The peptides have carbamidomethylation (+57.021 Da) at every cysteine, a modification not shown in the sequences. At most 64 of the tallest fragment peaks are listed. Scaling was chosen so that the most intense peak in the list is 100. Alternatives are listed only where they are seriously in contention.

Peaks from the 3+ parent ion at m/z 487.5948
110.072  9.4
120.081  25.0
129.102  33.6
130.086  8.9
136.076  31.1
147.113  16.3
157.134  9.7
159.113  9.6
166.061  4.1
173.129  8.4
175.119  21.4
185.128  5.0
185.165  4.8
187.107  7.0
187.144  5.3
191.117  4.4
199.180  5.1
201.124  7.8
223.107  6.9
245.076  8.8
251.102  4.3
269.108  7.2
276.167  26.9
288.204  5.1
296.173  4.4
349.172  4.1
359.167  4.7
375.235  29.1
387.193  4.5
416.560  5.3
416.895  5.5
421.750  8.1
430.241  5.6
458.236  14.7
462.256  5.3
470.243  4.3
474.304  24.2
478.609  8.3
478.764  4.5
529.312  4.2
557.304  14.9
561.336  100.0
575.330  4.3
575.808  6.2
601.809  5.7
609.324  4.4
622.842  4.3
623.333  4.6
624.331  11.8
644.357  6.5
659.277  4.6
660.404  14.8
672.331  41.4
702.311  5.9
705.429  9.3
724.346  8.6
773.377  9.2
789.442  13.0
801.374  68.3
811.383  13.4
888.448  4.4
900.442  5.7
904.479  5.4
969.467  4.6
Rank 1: SRDVVDEVSVSLR
Assignment confidence: 99%
PTMs: none
Chemical formula: C60H105N19O23
Calculated mass: 1459.7631 Da
Error: -0.3 ppm
Backbone bonds with an ion: 11 of 12
Observed mass: 1459.763 Da
Peak assignments:
159.113,internal VS-CO
173.129,internal SL-CO
175.119,y1
187.107,internal VS
201.124,internal SL
245.076,internal DE
288.204,y2
359.167,b3
375.235,y3
430.241,a4
458.236,b4
474.304,y4
529.312,a5
557.304,b5
561.336,y5
609.324,y11^2+
660.404,y6
672.331,b6
773.377,a7
789.442,y7
801.374,b7
900.442,b8
904.479,y8
969.467,b9-H2O

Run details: Recorded for this sample: run type: standard. Frag. method: HCD. The sample consists of synthetic peptides.